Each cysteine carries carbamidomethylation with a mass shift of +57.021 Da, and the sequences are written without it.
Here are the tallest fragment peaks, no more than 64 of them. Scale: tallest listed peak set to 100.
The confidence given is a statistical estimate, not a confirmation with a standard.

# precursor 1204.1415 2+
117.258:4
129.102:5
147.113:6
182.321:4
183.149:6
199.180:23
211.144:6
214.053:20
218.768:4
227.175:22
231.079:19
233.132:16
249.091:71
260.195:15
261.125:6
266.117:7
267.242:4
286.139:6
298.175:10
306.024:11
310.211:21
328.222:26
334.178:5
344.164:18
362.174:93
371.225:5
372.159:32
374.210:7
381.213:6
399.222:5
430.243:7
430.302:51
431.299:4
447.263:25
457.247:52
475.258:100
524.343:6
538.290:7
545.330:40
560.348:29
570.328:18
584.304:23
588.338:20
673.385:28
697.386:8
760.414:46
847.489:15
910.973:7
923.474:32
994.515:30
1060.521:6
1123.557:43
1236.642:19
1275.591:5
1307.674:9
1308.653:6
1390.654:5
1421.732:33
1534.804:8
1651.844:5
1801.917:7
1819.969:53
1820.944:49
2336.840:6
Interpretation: IITM(ox)LPTSINAIEAYSGAN(deam)GILK, probability 99%
Modified residues: oxidation on M4 and deamidation on N19
Cleavages seen: 17 of 22
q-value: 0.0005
Protein: 3-hydroxyisobutyrate dehydrogenase, mitochondrial (HIBADH, P31937)
Location: 99-121
Protein's organism: Homo sapiens
Precursor neutral mass: 2406.268 Da
Identified fragments: y1 (147.113), y2 (260.195), y4 (430.302), y5 (545.330), y7 (673.385), y8 (760.414), y9 (923.474), y10 (994.515), y11 (1123.557), y12 (1236.642), y13 (1307.674), y14 (1421.732), y15 (1534.804), b2 (227.175), b3 (328.222), b4 (475.258), b5 (588.338), y1-H2O (129.102), y18-H2O (1801.917), b3-H2O (310.211), b4-H2O (457.247), b5-CH4SO (524.343), b5-H2O (570.328), a2 (199.180), a4 (447.263), a5 (560.348), internal-LP-CO (183.149), internal-LP (211.144), internal-TM(ox)-H2O (231.079), internal-M(ox)L-CO (233.132), internal-TM(ox) (249.091), internal-M(ox)L (261.125), internal-PTS (286.139), internal-ITM(ox)-H2O (344.164), internal-ITM(ox) (362.174), internal-LPTS (399.222), internal-PTSINA (584.304)

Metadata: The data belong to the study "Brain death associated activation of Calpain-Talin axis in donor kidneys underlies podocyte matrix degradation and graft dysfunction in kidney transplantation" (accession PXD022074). Derived from Homo sapiens. Conditions of this sample: run type: fraction series; material: kidney cortex biopsy, pooled; fraction: gel slice 17. Digested with trypsin. Mass spectrometer used: Q Exactive HF.